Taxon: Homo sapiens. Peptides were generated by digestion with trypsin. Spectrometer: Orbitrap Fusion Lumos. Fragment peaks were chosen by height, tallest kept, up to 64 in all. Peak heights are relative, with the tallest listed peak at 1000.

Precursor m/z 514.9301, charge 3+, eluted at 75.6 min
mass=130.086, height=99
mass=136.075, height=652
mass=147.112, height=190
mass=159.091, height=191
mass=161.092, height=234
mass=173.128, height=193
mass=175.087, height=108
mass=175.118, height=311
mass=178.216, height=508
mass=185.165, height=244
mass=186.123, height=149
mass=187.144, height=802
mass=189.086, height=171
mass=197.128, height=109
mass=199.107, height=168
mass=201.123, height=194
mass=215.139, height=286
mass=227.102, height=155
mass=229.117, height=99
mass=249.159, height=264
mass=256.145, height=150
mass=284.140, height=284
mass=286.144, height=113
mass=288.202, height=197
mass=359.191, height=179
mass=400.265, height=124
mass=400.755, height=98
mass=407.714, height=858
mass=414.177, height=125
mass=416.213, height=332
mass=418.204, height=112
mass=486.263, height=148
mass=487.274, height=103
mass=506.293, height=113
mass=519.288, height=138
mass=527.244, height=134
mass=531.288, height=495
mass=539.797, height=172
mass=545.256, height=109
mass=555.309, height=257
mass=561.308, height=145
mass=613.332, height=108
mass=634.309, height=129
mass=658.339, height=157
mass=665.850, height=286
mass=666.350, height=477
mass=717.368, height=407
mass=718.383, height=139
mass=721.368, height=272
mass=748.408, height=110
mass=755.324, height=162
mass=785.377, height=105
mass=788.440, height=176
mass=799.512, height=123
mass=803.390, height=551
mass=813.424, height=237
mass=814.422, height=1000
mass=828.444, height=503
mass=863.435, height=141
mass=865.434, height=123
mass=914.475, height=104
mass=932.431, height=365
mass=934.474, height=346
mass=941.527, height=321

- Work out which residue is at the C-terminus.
  Residue: lysine (K).

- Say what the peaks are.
  y1 147.11 | y3 359.19 | y4 416.21 | y5 545.26 | y6 658.34 | y8 828.44 | y9 941.53 | y10 2+ 539.80 | y11 2+ 613.33 | y13 2+ 721.37 | b2 189.09 | y1-NH3 130.09 | y5-H2O 527.24 | y10-NH3 2+ 531.29 | a2 161.09 | int(EFH) 414.18

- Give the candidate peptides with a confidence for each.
  TSEFHLGLIEGPDK
Confidence: 99%
Could also be: none

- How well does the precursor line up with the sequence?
  Since the calculated m/z is 514.9315, the error works out to -2.7 ppm.